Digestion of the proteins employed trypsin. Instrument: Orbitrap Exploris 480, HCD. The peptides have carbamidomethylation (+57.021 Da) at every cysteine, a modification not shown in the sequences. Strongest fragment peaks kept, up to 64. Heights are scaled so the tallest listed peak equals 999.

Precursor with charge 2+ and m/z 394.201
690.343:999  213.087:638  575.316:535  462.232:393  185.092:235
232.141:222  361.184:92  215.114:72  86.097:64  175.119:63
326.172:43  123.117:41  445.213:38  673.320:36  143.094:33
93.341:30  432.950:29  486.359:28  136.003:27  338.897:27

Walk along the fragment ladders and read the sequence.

The neutral mass of the precursor (m/z 394.201, 2+) is 786.387 Da.

The y series goes from the C-terminus, and its starting value is water plus a proton (19.018):
y1 175.119: +156.101 = R
y2 232.141: +57.022 = G
y3 361.184: +129.043 = E
y4 462.232: +101.048 = T
y5 575.316: +113.084 = L/I
y6 690.343: +115.027 = D
Spacing between the final y ion and MH+: 97.05 = P

The b series is read from the N-terminus and starts from a proton (1.007):
b2 213.087: +212.080 = a gap that fits D + P (order open)
b3 326.172: +113.085 = L/I

The matched peptide reads PDITEGR and has a calculated mass of 786.387 Da. Caveat: nothing in these steps tells L from I.

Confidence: 99%
Identified fragments:
ion	m/z
y6	690.34
b2	213.09
y5	575.32
y4	462.23
a2	185.09
y2	232.14
y3	361.18
y2-NH3	215.11
imm. L/I	86.10
y1	175.12
b3	326.17
y6-NH3	673.32